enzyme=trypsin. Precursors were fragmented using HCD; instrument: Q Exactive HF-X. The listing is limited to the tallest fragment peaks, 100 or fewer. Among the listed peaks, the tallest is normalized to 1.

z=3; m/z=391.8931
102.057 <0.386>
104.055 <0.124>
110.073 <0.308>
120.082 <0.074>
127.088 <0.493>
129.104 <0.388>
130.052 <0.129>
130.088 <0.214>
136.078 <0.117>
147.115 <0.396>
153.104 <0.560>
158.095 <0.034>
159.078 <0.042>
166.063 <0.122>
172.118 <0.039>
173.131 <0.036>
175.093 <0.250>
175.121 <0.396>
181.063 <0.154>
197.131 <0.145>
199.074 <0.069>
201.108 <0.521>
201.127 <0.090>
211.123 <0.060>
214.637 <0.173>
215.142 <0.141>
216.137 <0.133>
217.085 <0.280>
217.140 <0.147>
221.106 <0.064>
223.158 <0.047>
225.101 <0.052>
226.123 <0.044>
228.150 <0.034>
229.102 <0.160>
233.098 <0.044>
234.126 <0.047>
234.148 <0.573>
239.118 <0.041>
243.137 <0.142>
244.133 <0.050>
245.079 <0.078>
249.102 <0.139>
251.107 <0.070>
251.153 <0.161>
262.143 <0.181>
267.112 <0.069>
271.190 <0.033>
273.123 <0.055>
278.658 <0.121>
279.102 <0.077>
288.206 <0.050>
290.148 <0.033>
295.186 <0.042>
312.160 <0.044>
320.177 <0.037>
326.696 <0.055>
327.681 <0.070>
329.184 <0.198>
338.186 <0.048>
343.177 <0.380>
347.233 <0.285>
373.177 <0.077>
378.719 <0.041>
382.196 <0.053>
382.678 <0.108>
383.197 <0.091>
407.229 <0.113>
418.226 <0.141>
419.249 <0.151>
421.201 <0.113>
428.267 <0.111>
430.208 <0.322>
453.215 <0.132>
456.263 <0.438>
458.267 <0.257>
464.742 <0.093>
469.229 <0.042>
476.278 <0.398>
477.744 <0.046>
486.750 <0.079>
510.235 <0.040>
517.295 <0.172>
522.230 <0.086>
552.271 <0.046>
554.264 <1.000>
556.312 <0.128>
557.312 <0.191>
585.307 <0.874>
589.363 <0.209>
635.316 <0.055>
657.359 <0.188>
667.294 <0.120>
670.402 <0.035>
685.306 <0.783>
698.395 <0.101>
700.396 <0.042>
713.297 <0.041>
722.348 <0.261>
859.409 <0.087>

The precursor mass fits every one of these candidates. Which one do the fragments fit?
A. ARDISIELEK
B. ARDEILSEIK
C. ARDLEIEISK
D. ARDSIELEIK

C, that is, ARDLEIEISK.

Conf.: 99%
Assignments:
b5+: 585.307
y2+: 234.148
b4+: 456.263
y4+: 476.278
y1+: 147.115
y1-H2O+: 129.104
E immonium: 102.057
b3+: 343.177
y3+: 347.233
y4-H2O+: 458.267
y1-NH3+: 130.088
y5+: 589.363
a5+: 557.312
y2-H2O+: 216.137
a4+: 428.267
b6+: 698.395
b2-NH3+: 211.123
y5++: 295.186
y6-H2O+: 700.396
a6+: 670.402
b2+: 228.150